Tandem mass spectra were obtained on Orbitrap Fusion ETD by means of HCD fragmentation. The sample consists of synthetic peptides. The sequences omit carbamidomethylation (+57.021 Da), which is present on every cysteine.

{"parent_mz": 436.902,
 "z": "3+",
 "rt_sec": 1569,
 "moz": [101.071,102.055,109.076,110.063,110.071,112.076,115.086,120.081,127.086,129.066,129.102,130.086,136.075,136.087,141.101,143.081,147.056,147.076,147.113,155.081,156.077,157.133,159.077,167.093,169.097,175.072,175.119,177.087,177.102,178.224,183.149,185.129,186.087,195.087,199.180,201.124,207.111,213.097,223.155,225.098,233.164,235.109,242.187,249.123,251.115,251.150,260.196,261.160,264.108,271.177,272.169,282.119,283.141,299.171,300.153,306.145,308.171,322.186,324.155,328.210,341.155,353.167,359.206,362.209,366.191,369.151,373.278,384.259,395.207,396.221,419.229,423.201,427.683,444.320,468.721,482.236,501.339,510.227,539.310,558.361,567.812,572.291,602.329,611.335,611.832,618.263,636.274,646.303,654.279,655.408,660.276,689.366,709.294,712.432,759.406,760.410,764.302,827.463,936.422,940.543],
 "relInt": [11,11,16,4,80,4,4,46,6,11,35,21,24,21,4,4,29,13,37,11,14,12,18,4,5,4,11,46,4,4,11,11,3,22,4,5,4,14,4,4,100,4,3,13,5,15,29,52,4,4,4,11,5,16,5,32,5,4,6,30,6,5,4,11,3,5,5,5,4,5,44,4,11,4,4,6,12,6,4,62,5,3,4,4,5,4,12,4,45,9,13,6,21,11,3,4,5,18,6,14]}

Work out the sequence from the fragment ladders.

Neutral precursor mass: 1307.684 Da, from m/z 436.902 at charge 3+.

y ions in order from the C-terminus, measured from water plus a proton (19.018):
y1 147.113: +128.095 = K
y2 260.196: +113.083 = L/I
y3 373.278: +113.082 = L/I
y4 444.320: +71.042 = A
y5 501.339: +57.019 = G
y6 558.361: +57.022 = G
y7 655.408: +97.047 = P
y8 712.432: +57.024 = G
y9 827.463: +115.031 = D
y10 940.543: +113.080 = L/I
From: last y ion; to: whole peptide (MH+); difference: 368.15 = a gap, left open

b ions in order from the N-terminus, measured from a proton (1.007):
b2 175.072: +174.065 = perhaps S + S
b4 369.151: +194.079 = tentatively G + H, order unknown
b5 482.236: +113.085 = L/I
b7 654.279: +172.043 = tentatively D + G, order unknown
b? 936.422: +282.143 = a gap, left open
From the final b ion to the full peptide (MH+, water subtracted): 354.26 = a gap, left open

These singly charged ions give only part of the sequence: (174.065 Da)(194.079 Da)LDGPGGALLK. Leu and Ile weigh the same, so both are written L.

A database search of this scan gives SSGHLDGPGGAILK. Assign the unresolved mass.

- SS: calculated 174.064, observed 174.065
- GH: calculated 194.080, observed 194.079
Its calculated mass is 1307.683 Da, and the precursor gives 1307.684.

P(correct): 99%
Peak labels: 147.113 y1 | 260.196 y2 | 373.278 y3 | 444.320 y4 | 501.339 y5 | 558.361 y6 | 655.408 y7 | 328.210 y7 2+ | 712.432 y8 | 827.463 y9 | 940.543 y10 | 539.310 y11 2+ | 567.812 y12 2+ | 611.335 y13 2+ | 175.072 b2 | 369.151 b4 | 482.236 b5 | 654.279 b7 | 936.422 b11 | 468.721 b11 2+ | 129.102 y1-H2O | 130.086 y1-NH3 | 242.187 y2-H2O | 271.177 y6-NH3 2+ | 602.329 y13-H2O 2+ | 636.274 b7-H2O | 147.076 a2 | 341.155 a4 | 186.087 internal GGA | 264.108 internal SGH-H2O | 282.119 internal SGH | 283.141 internal PGGA | 299.171 internal GGAI | 308.171 internal GHL | 395.207 internal SGHL | 396.221 internal PGGAI | 423.201 internal GHLD | 110.071 immonium H | 611.832 y13 2+ iso1